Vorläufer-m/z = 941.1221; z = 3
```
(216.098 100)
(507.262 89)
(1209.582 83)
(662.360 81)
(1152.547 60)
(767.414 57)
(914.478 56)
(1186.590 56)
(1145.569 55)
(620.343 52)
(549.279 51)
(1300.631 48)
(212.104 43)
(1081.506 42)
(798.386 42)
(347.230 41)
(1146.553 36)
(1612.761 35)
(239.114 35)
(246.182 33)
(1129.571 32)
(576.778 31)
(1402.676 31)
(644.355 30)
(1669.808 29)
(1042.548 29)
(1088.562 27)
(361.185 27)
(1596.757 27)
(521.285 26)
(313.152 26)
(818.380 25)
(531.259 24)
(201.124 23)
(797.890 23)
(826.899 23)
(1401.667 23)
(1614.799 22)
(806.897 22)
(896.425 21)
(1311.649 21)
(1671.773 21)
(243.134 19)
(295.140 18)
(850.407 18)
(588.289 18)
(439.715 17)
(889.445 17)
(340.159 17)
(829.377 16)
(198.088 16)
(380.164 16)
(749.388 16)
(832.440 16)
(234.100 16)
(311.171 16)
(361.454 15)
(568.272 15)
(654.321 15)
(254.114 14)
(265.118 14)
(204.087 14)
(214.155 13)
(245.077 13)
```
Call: HTGPGVLSM[+15.9949]ANAGPNTNGSQFFLC[+57.0215]TVK
Conf.: 0.99
Formula: C121H189N35O39S2 | Calculated mass: 2820.3323 Da | Mass error: +4.3 ppm | Share of listed intensity explained: 79% | Bonds covered: 19 of 26 | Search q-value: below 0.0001 | Precursor neutral mass: 2820.344 Da | Residues whose order the peaks leave open: H1-T2, G3-V6, A10-N11, P14-N15, V26-K27
Fragment assignments:
ion	m/z
y2	246.182
y3	347.230
y4	507.262
y5	620.343
y6	767.414
y7	914.478
y8	1042.548
y9	1129.571
y10	1186.590
y11	1300.631
y12	1401.667
y14	1612.761
y14^2	806.897
y15	1669.808
b2	239.114
b6	549.279
b7	662.360
b8	749.388
b9	896.425
b11	1081.506
b12	1152.547
b12^2	576.778
b13	1209.582
b17^2	818.380
y14-18^2	797.890
y14-17^2	798.386
y15-17^2	826.899
b6-18	531.259
b7-18	644.355
b9-18^2	439.715
b12-17^2	568.272
b13-64	1145.569
b15-18	1402.676
a6	521.285
NT-18 internal	198.088
LS internal	201.124
PN internal	212.104
NT internal	216.098
PNT-18 internal	295.140
GPGV internal	311.171
PNT internal	313.152
NAGP internal	340.159

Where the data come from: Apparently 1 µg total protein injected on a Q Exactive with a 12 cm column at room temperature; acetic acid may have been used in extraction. Proteins were digested with trypsin. Note that fragmentation was by HCD.